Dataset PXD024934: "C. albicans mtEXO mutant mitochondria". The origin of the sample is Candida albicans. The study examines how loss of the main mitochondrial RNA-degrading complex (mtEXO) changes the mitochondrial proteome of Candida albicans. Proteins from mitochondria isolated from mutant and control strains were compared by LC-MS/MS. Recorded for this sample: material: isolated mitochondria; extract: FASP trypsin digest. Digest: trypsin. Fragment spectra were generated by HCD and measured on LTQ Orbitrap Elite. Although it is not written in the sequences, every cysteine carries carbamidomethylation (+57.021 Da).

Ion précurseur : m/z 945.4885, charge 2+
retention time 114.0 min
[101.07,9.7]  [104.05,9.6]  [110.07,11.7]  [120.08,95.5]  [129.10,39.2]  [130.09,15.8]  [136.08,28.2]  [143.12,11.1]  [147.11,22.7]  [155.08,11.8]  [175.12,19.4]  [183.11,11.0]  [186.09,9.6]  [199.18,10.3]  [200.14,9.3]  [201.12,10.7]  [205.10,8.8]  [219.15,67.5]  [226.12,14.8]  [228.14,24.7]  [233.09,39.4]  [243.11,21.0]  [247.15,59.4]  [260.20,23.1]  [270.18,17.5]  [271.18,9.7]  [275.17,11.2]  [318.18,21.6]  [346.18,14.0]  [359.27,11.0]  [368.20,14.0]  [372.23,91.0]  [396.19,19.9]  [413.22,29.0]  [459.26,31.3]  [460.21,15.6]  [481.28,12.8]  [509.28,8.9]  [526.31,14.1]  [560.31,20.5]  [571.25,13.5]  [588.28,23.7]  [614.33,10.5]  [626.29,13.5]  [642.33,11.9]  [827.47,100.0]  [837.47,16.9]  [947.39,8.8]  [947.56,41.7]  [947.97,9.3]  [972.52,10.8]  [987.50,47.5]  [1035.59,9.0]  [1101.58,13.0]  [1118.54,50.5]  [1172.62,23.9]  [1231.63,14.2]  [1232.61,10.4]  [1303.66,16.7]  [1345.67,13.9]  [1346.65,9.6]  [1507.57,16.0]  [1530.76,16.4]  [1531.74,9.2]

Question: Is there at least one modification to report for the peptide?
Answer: No modifications to list.

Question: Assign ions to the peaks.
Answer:
147.11 → y1
275.17 → y3
372.23 → y4
459.26 → y5
560.31 → y6
827.47 → y9
987.50 → y10
1118.54 → y11
1231.63 → y12
1345.67 → y13
1530.76 → y16
247.15 → b2
129.10 → y1-H2O
130.09 → y1-NH3
200.14 → y2-H2O
201.12 → y2-NH3
642.33 → b7-NH3
219.15 → a2
155.08 → internal PG
186.09 → internal AN
226.12 → internal PGA
228.14 → internal NI
243.11 → internal GAN
270.18 → internal VLG
104.05 → imm M
120.08 → imm F

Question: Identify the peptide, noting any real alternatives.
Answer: FVLGGANIMCPGLTSPGAK
Confidence in the match: 99%
Lower-ranked matches: none close

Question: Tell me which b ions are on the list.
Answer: b2.